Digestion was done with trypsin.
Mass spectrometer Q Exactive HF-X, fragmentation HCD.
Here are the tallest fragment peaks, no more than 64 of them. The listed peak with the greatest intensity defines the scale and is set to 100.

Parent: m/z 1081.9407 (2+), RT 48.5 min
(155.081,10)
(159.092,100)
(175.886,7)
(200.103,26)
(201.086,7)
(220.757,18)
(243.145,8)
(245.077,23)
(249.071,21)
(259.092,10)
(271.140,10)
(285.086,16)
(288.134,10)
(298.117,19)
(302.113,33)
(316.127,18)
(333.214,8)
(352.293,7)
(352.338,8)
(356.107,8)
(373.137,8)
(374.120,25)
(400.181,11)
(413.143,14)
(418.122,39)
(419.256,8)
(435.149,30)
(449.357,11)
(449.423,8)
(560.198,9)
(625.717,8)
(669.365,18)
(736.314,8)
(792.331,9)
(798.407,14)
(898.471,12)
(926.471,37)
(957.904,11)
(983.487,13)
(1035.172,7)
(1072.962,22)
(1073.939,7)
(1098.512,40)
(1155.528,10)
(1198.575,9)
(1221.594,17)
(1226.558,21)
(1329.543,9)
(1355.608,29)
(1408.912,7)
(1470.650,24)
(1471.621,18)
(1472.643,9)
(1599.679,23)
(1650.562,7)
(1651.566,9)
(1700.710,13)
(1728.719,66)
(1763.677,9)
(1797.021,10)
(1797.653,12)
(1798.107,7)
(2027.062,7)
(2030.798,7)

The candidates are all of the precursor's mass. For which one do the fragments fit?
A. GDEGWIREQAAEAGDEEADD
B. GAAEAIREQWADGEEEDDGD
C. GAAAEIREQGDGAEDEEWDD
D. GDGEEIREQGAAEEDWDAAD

GAAAEIREQGDGAEDEEWDD, listed as C. Ion matches (b and y): 3 for A, 7 for B, 18 for C and 2 for D.

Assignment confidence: 99%
Matched peaks:
159.092  imm(W)
200.103  b3+
201.086  internal-AE
243.145  a4+
245.077  internal-ED
249.071  y2+
259.092  internal-EE
271.140  b4+
288.134  internal-EW-CO
298.117  internal-EW-H2O
302.113  internal-WD
316.127  internal-EW
356.107  internal-EDE-H2O
373.137  internal-DGAE
374.120  internal-EDE
400.181  b5+
435.149  y3+
560.198  internal-DEEW
669.365  b7+
798.407  b8+
898.471  a9+
926.471  b9+
957.904  b18++
983.487  b10+
1098.512  b11+
1155.528  b12+
1198.575  a13+
1226.558  b13+
1355.608  b14+
1470.650  b15+
1599.679  b16+
1728.719  b17+
1763.677  y15+